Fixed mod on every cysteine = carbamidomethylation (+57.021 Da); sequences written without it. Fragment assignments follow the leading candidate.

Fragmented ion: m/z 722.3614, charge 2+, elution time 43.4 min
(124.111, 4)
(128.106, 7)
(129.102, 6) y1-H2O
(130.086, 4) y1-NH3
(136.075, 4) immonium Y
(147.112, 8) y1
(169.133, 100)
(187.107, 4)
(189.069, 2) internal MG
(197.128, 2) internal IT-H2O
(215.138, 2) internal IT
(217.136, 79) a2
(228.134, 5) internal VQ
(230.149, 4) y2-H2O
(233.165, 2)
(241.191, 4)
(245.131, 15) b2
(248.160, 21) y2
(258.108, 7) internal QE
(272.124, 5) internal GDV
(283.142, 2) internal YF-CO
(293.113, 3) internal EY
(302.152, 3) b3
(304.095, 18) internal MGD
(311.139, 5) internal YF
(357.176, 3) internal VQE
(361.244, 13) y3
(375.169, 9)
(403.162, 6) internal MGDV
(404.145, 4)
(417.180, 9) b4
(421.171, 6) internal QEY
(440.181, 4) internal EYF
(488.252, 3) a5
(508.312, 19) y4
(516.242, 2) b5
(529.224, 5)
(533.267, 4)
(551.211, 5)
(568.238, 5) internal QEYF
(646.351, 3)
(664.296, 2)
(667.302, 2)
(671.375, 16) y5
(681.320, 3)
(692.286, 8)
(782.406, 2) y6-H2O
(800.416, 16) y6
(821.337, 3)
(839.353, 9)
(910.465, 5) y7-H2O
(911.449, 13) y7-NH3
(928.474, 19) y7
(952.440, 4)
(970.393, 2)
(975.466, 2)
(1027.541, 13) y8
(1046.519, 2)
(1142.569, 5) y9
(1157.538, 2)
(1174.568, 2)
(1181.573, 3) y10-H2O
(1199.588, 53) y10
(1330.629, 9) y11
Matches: {"LMGDVQEYFITK": "99%"}
Share of listed intensity explained: 68%; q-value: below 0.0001; Protein: Fused isobutyryl-CoA mutase (icmF, A5FHG1); Taxon: Flavobacterium johnsoniae; Residues whose order the peaks leave open: none

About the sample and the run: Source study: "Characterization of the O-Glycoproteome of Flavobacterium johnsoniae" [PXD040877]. Origin (species): Flavobacterium johnsoniae UW101. Experimental condition: strain: UW101; extract: SDS-PAGE gel bands, trypsin digest. Enzyme used for proteolysis: trypsin. Acquired on Orbitrap Fusion Lumos.